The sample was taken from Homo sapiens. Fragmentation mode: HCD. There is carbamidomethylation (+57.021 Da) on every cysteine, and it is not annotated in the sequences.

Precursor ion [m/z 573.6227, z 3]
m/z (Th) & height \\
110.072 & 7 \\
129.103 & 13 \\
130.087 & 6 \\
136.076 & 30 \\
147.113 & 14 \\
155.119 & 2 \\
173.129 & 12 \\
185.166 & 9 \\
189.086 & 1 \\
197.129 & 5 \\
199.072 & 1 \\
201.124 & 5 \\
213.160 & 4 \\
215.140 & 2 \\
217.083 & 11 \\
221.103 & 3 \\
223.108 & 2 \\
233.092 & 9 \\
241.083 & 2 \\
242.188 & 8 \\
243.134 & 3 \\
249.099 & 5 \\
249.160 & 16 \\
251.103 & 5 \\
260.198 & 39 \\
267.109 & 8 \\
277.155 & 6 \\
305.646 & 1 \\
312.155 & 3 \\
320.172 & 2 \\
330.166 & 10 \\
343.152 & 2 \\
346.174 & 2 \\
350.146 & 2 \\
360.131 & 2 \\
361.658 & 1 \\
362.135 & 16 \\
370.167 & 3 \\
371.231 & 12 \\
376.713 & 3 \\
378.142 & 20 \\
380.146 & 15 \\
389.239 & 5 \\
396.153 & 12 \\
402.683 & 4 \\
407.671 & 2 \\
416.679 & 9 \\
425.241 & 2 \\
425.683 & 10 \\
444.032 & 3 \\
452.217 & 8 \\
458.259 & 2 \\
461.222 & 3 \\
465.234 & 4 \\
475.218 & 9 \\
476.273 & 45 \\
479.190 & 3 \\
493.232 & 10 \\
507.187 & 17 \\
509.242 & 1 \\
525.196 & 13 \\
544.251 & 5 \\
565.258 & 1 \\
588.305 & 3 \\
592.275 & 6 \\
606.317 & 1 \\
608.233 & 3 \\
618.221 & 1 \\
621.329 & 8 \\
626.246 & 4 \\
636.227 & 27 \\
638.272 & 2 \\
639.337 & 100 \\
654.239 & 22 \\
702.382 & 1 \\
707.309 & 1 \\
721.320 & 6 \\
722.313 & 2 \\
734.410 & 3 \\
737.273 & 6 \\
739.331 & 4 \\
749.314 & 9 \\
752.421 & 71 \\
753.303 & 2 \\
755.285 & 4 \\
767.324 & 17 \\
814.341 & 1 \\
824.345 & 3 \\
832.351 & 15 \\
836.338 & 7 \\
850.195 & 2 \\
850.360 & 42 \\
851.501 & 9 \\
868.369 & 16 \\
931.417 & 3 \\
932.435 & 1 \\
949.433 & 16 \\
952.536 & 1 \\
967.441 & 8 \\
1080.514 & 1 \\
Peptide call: Q(deam)EHEELTVLYSELK
Conf.: confident
Also possible: none
Formula: C76H119N17O28; Mass error: +3.0 ppm; Cleavages seen: 11 of 13; Protein's organism: Homo sapiens; Measured neutral mass: 1717.846 Da; Residues whose order the peaks leave open: Q1-H3
Fragment matches:
- 639.337: y5
- 752.421: y6
- 476.273: y4
- 850.360: b7-H2O
- 260.198: y2
- 136.076: immonium Y
- 636.227: b5-H2O
- 654.239: b5
- 378.142: b3-H2O
- 767.324: b6
- 507.187: b4-H2O
- 249.160: int. LY-CO
- 362.135: int. YSE-H2O
- 949.433: b8-H2O
- 868.369: b7
- 380.146: int. YSE
- 147.113: y1
- 129.103: y1-H2O
- 525.196: b4
- 371.231: y3-H2O
- 396.153: b3
- 173.129: int. TV-CO
- 217.083: int. SE
- 330.166: int. SEL
- 425.683: b7-H2O²⁺
- 493.232: int. LYSE
- 185.166: int. VL-CO
- 475.218: b8-H2O²⁺
- 749.314: b6-H2O
- 233.092: int. YS-H2O
- 267.109: int. EH
- 967.441: b8
- 621.329: y5-H2O
- 242.188: y2-H2O
- 110.072: immonium H
- 130.087: y1-NH3
- 277.155: int. LY
- 251.103: int. YS
- 201.124: int. TV
- 197.129: int. LT-H2O
- 389.239: y3
- 249.099: int. EH-H2O
- 739.331: a6
- 626.246: a5
- 213.160: int. VL
- 734.410: y6-H2O
- 312.155: int. SEL-H2O
- 243.134: int. EL
- 376.713: y6²⁺
- 458.259: y4-H2O
- 320.172: y5²⁺
- 223.108: int. YS-CO
- 241.083: b2-H2O
- 215.140: int. LT
- 952.536: y8
- 199.072: int. SE-H2O
- 189.086: int. SE-CO
- 1080.514: b9